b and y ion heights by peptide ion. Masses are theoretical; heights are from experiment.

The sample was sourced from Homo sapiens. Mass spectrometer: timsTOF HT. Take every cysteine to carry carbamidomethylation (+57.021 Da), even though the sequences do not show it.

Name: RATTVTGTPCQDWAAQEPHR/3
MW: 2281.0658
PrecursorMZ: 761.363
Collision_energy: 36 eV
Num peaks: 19
404.707 38 y_7++
409.231 25 y_3
497.746 58 y_8++
529.309 18 b_5
538.273 26 y_4
619.289 100 y_10++
630.357 36 b_6
644.801 45 b_12++
666.332 46 y_5
687.378 25 b_7
737.369 96 y_6
737.841 34 b_13++
747.831 65 y_12++
788.426 90 b_8
808.406 23 y_7
877.389 30 y_15++
994.485 59 y_8
1045.510 15 b_10
1494.654 25 y_12

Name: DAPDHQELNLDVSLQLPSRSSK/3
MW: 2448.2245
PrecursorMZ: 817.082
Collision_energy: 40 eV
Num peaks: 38
284.124 31 b_3
331.185 33 y_6++
387.727 30 y_7++
399.151 21 b_4
451.756 44 y_8++
508.298 26 y_9++
510.723 19 b_9++
536.210 13 b_5
551.814 52 y_10++
564.310 31 y_5
567.265 32 b_10++
601.349 34 y_11++
624.778 42 b_11++
661.363 100 y_6
664.269 32 b_6
674.312 14 b_12++
715.404 21 y_13++
717.828 14 b_13++
774.447 54 y_7
793.311 11 b_7
893.489 22 y_16++
902.505 36 y_8
906.395 11 b_8
943.468 13 b_17++
1020.438 28 b_9
1026.048 16 y_18++
1065.035 11 b_19++
1083.561 17 y_19++
1102.621 21 y_10
1132.088 19 y_20++
1133.522 15 b_10
1152.067 24 b_21++
1201.690 12 y_11
1248.549 13 b_11
1347.618 17 b_12
1429.801 13 y_13
1434.650 23 b_13
1547.734 17 b_14

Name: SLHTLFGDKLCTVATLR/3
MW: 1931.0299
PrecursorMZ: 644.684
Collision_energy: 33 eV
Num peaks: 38
288.203 6 y_2
338.182 66 b_3
389.251 15 y_3
410.721 5 y_7++
439.230 52 b_4
460.288 38 y_4
467.263 15 y_8++
500.267 12 b_9++
531.310 32 y_9++
552.314 21 b_5
556.809 12 b_10++
559.356 16 y_5
588.824 22 y_10++
617.335 37 y_11++
636.824 13 b_11++
660.404 70 y_6
687.348 5 b_12++
690.869 61 y_12++
699.382 32 b_6
736.882 2 b_13++
747.411 46 y_13++
756.404 8 b_7
772.401 4 b_14++
797.935 96 y_14++
820.435 100 y_7
822.924 8 b_15++
866.464 19 y_15++
871.431 17 b_8
933.519 63 y_8
999.526 2 b_9
1061.614 7 y_9
1112.610 7 b_10
1176.641 8 y_10
1233.662 8 y_11
1380.730 2 y_12
1493.814 3 y_13
1543.794 3 b_14
1594.862 5 y_14

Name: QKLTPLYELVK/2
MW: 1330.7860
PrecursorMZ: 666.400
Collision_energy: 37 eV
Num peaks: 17
246.181 5 y_2
359.265 12 y_3
370.245 20 b_3
471.293 13 b_4
488.308 22 y_4
568.345 5 b_5
651.371 7 y_5
681.429 12 b_6
764.455 24 y_6
844.493 7 b_7
861.508 100 y_7
962.556 56 y_8
973.535 10 b_8
1075.640 33 y_9
1086.619 20 b_9
1185.688 10 b_10
1203.735 7 y_10

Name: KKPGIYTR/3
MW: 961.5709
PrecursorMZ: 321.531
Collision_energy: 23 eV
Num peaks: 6
276.167 61 y_2
439.230 100 y_3
524.355 44 b_5
552.314 38 y_4
609.336 57 y_5
706.388 43 y_6

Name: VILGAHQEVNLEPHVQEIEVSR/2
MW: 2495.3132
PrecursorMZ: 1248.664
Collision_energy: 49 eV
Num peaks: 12
591.361 100 b_6
603.346 71 y_5
719.420 65 b_7
848.462 58 b_8
860.447 53 y_7
1061.574 77 b_10
1174.658 82 b_11
1193.627 49 y_10
1322.670 63 y_11
1537.812 62 b_14
1636.881 49 b_15
1648.865 42 y_14

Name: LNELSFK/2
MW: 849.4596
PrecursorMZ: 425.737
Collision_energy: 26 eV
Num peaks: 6
294.181 56 y_2
357.177 59 b_3
381.213 67 y_3
494.297 100 y_4
623.340 30 y_5
737.383 56 y_6

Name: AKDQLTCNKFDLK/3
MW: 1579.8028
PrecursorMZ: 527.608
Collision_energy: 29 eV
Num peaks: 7
260.197 100 y_2
443.225 86 b_4
522.292 51 y_4
764.430 58 y_6
817.387 60 b_7
924.461 73 y_7
1138.593 64 y_9

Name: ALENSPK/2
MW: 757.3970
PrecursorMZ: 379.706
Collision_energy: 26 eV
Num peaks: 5
244.166 100 y_2
331.198 72 y_3
445.241 100 y_4
574.283 55 y_5
687.367 82 y_6

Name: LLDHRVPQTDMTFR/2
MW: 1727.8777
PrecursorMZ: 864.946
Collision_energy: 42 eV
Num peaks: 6
322.187 78 y_2
554.276 58 y_4
635.362 57 b_5
898.409 100 y_7
995.461 81 y_8
1175.617 64 b_10

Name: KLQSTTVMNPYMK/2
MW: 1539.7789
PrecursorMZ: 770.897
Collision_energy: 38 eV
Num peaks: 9
441.217 84 y_3
538.269 45 y_4
652.312 53 y_5
783.353 52 y_6
882.421 58 y_7
1003.524 100 b_9
1084.517 48 y_9
1171.549 83 y_10
1299.607 88 y_11

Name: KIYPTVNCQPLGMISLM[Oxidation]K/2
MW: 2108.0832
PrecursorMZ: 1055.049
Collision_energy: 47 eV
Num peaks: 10
405.250 36 b_3
494.264 100 y_4
603.350 54 b_5
607.348 28 y_5
702.419 34 b_6
795.410 22 y_7
1005.547 23 y_9
1104.551 42 b_9
1407.679 26 y_12
1607.795 32 y_14

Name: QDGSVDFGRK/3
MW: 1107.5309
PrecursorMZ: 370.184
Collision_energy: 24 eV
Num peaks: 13
254.156 16 y_4++
301.114 11 b_3
311.669 17 y_5++
360.235 51 y_3
361.203 26 y_6++
433.230 16 y_8++
490.743 15 y_9++
507.304 92 y_4
602.242 8 b_6
622.331 100 y_5
721.399 20 y_6
808.431 9 y_7
865.453 8 y_8

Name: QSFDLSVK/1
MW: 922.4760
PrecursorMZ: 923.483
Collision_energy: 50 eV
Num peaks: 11
246.181 40 y_2
333.213 100 y_3
363.166 79 b_3
446.297 47 y_4
478.193 48 b_4
561.324 48 y_5
591.277 79 b_5
678.309 58 b_6
708.393 52 y_6
777.378 96 b_7
795.425 48 y_7